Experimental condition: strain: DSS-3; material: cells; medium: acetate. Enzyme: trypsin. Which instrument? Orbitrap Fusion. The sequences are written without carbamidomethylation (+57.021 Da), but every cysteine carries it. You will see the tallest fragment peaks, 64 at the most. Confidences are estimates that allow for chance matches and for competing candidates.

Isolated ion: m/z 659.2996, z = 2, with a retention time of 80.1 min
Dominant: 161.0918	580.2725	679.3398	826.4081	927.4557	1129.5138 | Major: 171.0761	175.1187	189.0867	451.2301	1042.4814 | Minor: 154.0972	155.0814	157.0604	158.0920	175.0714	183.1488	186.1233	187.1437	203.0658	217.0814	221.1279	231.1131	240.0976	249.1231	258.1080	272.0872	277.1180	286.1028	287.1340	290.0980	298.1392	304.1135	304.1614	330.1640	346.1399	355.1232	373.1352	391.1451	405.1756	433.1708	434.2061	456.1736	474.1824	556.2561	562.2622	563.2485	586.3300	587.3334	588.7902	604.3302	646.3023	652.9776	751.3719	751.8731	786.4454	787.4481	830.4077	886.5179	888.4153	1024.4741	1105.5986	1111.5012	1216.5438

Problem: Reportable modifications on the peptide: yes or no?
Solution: No modifications to list.

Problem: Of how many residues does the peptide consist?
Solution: Its length is 11 residues.

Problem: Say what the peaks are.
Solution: {"157.06": "SS-H2O internal", "158.09": "y1-NH3", "161.09": "a2", "171.08": "b2-H2O", "175.07": "SS internal", "175.12": "y1", "189.09": "b2", "203.07": "SD internal", "217.08": "DT internal", "221.13": "TF-CO internal", "231.11": "TF-H2O internal", "249.12": "TF internal", "258.11": "b3-H2O", "272.09": "SSD-H2O internal", "277.12": "EF internal", "286.10": "SDT-H2O internal", "287.13": "y2-NH3", "290.10": "SSD internal", "304.11": "SDT internal", "304.16": "y2", "373.14": "b4-H2O", "391.15": "b4", "434.21": "y3-NH3", "451.23": "y3", "474.18": "b5-H2O", "556.26": "y9-H2O(2+)", "562.26": "y4-H2O", "563.25": "y4-NH3", "580.27": "y4", "679.34": "y5", "826.41": "y6", "927.46": "y7", "1024.47": "y8-H2O", "1042.48": "y8", "1111.50": "y9-H2O", "1129.51": "y9", "1216.54": "y10"}

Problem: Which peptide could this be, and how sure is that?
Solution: TSSDTFVEFER
Reliability: 0.99
Also possible: nothing close

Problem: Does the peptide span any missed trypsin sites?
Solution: Missed cleavages: none.

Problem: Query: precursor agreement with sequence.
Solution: The theoretical value, m/z 659.3015, yields a relative error of -2.9 ppm.